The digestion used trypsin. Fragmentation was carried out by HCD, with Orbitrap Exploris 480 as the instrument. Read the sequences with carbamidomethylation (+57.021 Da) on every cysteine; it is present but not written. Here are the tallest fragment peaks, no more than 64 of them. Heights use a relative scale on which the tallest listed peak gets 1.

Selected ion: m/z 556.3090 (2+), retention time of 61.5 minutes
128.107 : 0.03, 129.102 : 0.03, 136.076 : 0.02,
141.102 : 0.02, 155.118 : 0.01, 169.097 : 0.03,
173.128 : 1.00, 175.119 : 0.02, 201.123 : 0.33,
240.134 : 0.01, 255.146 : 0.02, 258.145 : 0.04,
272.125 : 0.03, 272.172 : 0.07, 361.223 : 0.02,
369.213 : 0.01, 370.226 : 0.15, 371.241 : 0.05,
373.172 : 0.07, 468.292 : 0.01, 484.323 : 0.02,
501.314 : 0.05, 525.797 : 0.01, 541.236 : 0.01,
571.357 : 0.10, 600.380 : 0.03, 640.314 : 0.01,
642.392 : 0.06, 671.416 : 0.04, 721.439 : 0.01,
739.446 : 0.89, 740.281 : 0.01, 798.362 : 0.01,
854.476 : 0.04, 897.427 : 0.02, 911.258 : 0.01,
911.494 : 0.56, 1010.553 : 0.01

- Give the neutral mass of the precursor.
  1110.603 Da, obtained as 2 × (m/z − 1.00728).

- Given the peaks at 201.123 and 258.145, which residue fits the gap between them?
  The gap is 57.022, which matches glycine (G), residue mass 57.021.

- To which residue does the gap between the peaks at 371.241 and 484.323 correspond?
  With a residue mass of 113.084, leucine or isoleucine (L/I) matches the gap of 113.082.

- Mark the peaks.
  173.128 a2, 739.446 y7, 911.494 y9, 201.123 b2, 370.226 y7^2+, 571.357 y5, 373.172 b4, 272.172 y2, 642.392 y6, 371.241 y3, 854.476 y8, 258.145 b3, 169.097 int PA, 272.125 int VGD, 484.323 y4, 175.119 y1, 141.102 int PA-CO, 361.223 y7-H2O^2+, 255.146 y2-NH3, 721.439 y7-H2O, 240.134 b3-H2O, 369.213 int PASI

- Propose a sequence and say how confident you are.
  TVGDPASIVPR
Confidence in the match: 99%

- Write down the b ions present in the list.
  b2, b3 and b4.

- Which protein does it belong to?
  Vitellogenin (RvY_01318-1, A0A1D1UN12, Ramazzottius varieornatus), residues 769 to 779.

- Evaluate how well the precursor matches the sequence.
  Error +0.1 ppm vs. calculated m/z 556.3089.

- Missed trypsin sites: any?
  No site was missed.